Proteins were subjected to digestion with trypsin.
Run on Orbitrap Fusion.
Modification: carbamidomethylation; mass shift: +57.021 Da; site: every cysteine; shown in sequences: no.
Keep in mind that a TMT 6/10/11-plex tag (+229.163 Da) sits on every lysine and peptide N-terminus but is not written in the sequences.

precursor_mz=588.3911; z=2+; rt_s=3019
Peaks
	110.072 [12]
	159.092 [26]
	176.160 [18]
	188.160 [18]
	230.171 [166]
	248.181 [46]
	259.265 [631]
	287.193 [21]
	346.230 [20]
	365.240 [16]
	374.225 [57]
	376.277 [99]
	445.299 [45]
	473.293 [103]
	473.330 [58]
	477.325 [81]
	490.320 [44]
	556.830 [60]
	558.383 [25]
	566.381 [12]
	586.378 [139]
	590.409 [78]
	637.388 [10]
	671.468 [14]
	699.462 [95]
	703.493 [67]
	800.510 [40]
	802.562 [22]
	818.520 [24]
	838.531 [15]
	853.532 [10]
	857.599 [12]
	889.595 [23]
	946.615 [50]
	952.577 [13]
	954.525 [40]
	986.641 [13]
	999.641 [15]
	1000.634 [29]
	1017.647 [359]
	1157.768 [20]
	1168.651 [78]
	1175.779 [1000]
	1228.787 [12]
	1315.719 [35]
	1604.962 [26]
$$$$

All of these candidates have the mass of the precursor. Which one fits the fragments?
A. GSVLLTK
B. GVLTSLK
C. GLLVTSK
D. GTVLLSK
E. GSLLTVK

The answer is A, GSVLLTK. Matching b and y ions: 13 for A, 5 for B, 5 for C, 5 for D and 7 for E.

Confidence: 99%
Matched peaks:
- y1, 376.277
- y2, 477.325
- y3, 590.409
- y4, 703.493
- y5, 802.562
- y6, 889.595
- y6++, 445.299
- b1, 287.193
- b2, 374.225
- b3, 473.293
- b4, 586.378
- b5, 699.462
- b6, 800.510
- a2, 346.230
- a4, 558.383
- a5, 671.468
- precursor, 1175.779
- whole tag, 230.171